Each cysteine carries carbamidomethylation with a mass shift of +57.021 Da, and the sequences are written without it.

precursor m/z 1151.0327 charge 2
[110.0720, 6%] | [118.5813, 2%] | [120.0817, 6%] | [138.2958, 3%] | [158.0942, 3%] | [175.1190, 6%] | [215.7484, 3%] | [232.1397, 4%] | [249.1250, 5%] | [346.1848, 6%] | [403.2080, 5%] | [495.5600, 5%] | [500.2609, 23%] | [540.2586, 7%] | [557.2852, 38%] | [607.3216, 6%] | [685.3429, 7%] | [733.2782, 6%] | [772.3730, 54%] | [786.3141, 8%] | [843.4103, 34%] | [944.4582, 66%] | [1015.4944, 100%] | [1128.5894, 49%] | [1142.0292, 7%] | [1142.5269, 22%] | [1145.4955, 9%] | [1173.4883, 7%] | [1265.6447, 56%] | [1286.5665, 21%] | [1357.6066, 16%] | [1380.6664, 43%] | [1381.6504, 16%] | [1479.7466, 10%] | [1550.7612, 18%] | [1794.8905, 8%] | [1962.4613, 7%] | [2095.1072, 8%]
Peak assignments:
175.12: y1+ +R
232.14: y2+ +G
346.18: y4+ +GG
403.21: y5+ +G
500.26: y6+ +P
557.29: y7+ +G
685.34: y8+ +Q
772.37: y9+ +S
843.41: y10+ +A
944.46: y11+ +T
1015.49: y12+ +A
1128.59: y13+ +L
1265.64: y14+ +H
1380.67: y15+ +D
1479.75: y16+ +V
1550.76: y17+ +A
1173.49: b12+
1286.57: b13+ +L
1357.61: b14+ +A
158.09: y1-NH3+
540.26: y7-NH3+
733.28: b8-H2O+
1145.50: a12+
1142.03: p-H2O++
1142.53: p-NH3++
249.13: int. TF
110.07: Imm-H
120.08: Imm-F
Likeliest peptide: GGGSTFEDAVDHLATASQGPGGGGR
Est. probability: 99%
Mods: none | Error: +3.9 ppm | Protein match: TBC1 domain family member 25 (TBC1D25, Q3MII6) | Taxon: Homo sapiens | Measured neutral mass: 2300.051 Da | Stretches of unproven order: G1-D8

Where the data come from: Material from Homo sapiens was analysed. Dissociation method: HCD.